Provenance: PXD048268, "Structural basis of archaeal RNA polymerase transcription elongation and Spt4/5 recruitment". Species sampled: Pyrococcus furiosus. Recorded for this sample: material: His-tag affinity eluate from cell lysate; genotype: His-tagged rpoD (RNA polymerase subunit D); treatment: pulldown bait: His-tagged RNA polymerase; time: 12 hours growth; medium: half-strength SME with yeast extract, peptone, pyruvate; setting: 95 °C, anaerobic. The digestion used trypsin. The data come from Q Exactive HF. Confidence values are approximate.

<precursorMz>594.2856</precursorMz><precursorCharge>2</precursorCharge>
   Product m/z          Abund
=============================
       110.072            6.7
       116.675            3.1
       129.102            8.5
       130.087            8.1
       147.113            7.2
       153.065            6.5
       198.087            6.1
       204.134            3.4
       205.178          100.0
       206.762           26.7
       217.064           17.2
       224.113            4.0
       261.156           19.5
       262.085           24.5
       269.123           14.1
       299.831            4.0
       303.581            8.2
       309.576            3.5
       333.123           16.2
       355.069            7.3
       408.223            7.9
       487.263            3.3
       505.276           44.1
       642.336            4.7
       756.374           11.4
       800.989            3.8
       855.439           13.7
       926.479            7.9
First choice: M[Oxidation]NAVNHPFGGK (confidence 99%)
Modified residues: oxidation on M1
Monoisotopic mass: 1186.5553 Da
Error: +1.1 ppm
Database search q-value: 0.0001
Protein match: Large ribosomal subunit protein uL2 (rpl2, Q8U001)
Organism: Pyrococcus furiosus
Measured neutral mass: 1186.557 Da
Stretches of unproven order: M1-N2
Labelled peaks:
- 110.072: imm(H)
- 129.102: y1-H2O
- 130.087: y1-NH3
- 147.113: y1
- 198.087: b2-CH4SO
- 204.134: y2
- 261.156: y3
- 262.085: b2
- 269.123: b3-CH4SO
- 333.123: b3
- 408.223: y4
- 505.276: y5
- 642.336: y6
- 756.374: y7
- 855.439: y8
- 926.479: y9